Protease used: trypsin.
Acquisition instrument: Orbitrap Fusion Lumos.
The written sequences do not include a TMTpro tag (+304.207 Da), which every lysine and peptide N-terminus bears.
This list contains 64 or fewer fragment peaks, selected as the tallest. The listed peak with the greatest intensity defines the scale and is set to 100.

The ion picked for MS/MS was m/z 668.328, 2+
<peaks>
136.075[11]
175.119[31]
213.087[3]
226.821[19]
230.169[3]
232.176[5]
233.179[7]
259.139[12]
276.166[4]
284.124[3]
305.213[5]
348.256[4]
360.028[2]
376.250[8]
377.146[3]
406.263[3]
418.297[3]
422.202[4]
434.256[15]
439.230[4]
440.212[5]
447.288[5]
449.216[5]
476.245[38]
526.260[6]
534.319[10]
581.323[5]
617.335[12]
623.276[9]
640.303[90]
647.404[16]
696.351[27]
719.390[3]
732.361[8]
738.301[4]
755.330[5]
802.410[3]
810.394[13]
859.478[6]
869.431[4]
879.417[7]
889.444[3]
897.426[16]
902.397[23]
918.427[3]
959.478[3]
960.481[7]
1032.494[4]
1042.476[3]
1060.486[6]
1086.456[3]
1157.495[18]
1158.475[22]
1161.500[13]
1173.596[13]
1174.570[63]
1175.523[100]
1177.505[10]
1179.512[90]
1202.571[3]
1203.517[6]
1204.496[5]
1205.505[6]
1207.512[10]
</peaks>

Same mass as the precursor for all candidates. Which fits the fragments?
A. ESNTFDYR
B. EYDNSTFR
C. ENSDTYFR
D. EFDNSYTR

EFDNSYTR, choice D. Totals of matched b and y ions: 3 for A, 3 for B, 3 for C and 13 for D.

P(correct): 99%
Annotation: 136.075 -> imm. Y | 175.119 -> y1 | 259.139 -> y2-NH3 | 276.166 -> y2 | 305.213 -> whole tag | 377.146 -> int(FDN) | 406.263 -> a1 | 422.202 -> y3-NH3 | 434.256 -> b1 | 439.230 -> y3 | 526.260 -> y4 | 581.323 -> b2 | 623.276 -> y5-NH3 | 640.303 -> y5 | 696.351 -> b3 | 738.301 -> y6-NH3 | 755.330 -> y6 | 810.394 -> b4 | 869.431 -> a5 | 879.417 -> b5-H2O | 897.426 -> b5 | 902.397 -> y7 | 1032.494 -> a6 | 1042.476 -> b6-H2O | 1060.486 -> b6
Probable co-eluting peptide: AASIPDATER, 2+, precursor 667.86. Ions: 447.288 -> b2 | 476.245 -> y4 | 534.319 -> b3 | 647.404 -> b4 | 859.478 -> b6 | 959.478 -> y9